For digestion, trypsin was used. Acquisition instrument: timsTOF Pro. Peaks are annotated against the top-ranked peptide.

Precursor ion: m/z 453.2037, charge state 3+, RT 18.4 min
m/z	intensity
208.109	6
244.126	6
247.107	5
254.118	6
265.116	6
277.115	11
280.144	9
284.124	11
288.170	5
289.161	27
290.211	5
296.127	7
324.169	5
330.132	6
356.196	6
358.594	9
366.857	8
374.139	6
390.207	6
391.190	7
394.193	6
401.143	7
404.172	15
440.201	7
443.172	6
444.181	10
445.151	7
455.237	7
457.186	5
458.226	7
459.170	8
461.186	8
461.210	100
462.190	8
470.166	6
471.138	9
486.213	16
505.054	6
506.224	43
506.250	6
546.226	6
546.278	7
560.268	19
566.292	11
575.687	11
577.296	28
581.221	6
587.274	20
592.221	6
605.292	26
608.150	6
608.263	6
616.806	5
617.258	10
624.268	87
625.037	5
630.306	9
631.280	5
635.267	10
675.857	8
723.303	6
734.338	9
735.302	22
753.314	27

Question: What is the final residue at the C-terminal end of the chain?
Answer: R (arginine).

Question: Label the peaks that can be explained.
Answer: 289.161 = y(2), 440.201 = b(7)-H2O^2, 444.181 = y(4)-NH3, 458.226 = internal KDDV, 459.170 = internal DDVQ[Deamidated], 461.210 = y(4), 506.224 = b(4), 577.296 = a(5), 587.274 = b(5)-H2O, 605.292 = b(5), 624.268 = y(5), 734.338 = b(6), 735.302 = y(6)-H2O, 753.314 = y(6)

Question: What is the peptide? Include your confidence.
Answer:
- FKDDVQ[Deamidated]YGDNR (99%)

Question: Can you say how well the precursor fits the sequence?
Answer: Error in ppm: -3.9 (calculated m/z 453.2055).

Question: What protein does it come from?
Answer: TonB dependent receptor (CCNA_03615, A0A0H3CDK2), residues 567 to 577.

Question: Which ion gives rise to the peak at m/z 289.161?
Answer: The peak at m/z 289.161 is the ion y(2), which here means the last 2 residues (NR), charge 1+.